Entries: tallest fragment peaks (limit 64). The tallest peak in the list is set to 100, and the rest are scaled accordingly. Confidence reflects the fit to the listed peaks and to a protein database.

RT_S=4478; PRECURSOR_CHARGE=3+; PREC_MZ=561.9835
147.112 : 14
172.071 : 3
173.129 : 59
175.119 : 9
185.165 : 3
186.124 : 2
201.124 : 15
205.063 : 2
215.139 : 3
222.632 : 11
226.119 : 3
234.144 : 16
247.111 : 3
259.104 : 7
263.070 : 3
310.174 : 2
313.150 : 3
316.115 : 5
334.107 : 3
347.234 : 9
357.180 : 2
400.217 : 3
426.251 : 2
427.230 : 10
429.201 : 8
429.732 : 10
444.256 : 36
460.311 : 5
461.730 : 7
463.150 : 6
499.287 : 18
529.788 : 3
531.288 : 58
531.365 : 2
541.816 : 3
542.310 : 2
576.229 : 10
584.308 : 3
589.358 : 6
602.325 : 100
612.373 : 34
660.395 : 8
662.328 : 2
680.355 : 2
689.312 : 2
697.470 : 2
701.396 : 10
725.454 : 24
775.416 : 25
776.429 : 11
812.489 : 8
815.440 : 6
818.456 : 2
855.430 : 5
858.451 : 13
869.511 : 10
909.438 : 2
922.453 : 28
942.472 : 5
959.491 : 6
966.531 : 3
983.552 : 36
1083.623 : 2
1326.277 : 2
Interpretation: KGDVVILSGNVASPATR, probability 0.99
Calculated monoisotopic mass: 1682.9315 Da
Cleavages seen: 12 of 16
From protein: Molybdopterin oxidoreductase (B9G79_10835, A0A1Z3N9A3)
Protein positions: 198-214
Taxon: Bdellovibrio bacteriovorus
Precursor neutral mass: 1682.929 Da
Order not fixed by the main ion series: K1-G2, D3-V4, P14-T16
Peak identities:
- 602.325: y6
- 173.129: int LS-CO
- 531.288: y5
- 444.256: y4
- 983.552: b10
- 612.373: b6
- 725.454: b7
- 499.287: b5
- 201.124: int LS
- 222.632: y4++
- 427.230: y4-NH3
- 869.511: b9
- 701.396: y7
- 175.119: y1
- 812.489: b8
- 259.104: int SGN
- 959.491: y10
- 815.440: y8
- 942.472: y10-NH3
- 855.430: y9-NH3
- 541.816: b11++
- 966.531: b10-NH3
- 400.217: b4
- 172.071: int GN
- 426.251: y4-H2O
- 186.124: b2

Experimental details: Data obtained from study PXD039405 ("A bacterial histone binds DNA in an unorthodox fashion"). Experimental condition: organism: Bdellovibrio bacteriovorus; material: cells; extract: whole cell extract; method: Q Exactive, HCD, 120 min gradient. The protease here was trypsin. Precursor fragmentation: HCD.